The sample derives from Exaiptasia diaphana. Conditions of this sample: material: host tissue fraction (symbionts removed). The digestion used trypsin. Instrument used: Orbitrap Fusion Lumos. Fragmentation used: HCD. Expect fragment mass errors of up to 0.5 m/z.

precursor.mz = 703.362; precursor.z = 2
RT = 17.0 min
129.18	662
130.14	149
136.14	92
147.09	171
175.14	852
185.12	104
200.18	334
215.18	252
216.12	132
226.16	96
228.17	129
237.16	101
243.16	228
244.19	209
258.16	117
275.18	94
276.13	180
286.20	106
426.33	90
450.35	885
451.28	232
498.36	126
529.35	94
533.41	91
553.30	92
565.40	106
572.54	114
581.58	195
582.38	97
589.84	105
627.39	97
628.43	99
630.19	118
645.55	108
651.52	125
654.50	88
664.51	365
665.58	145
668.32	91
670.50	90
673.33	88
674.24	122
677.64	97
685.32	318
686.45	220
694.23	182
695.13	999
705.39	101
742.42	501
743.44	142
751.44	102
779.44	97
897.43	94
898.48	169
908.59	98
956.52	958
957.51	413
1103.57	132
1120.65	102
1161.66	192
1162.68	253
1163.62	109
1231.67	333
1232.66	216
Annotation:
- y1 +R, 175.14
- y3 +FK, 450.35
- y4 +D, 565.40
- y5 +V, 664.51
- y6 +D, 779.44
- y7 +E, 908.59
- y9^2 +NR, 589.84
- b2 +NI, 228.17
- b4 +NR, 498.36
- b5 +E, 627.39
- b6 +D, 742.42
- b8 +VD, 956.52
- b9 +F, 1103.57
- b10 +K, 1231.67
- y2-NH3, 286.20
- y9-NH3, 1161.66
- a2, 200.18
- y3 13C, 451.28
- y5 13C, 665.58
- b6 13C, 743.44
- b8 13C, 957.51
- b10 13C, 1232.66
Peptide call: NINREDVDFKR [confident]
Chemical formula: C59H96N20O20
Calculated monoisotopic mass: 1404.7110 Da
Backbone bonds with an ion: 8 of 10
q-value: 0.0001
Stretches of unproven order: N1-I2, N3-R4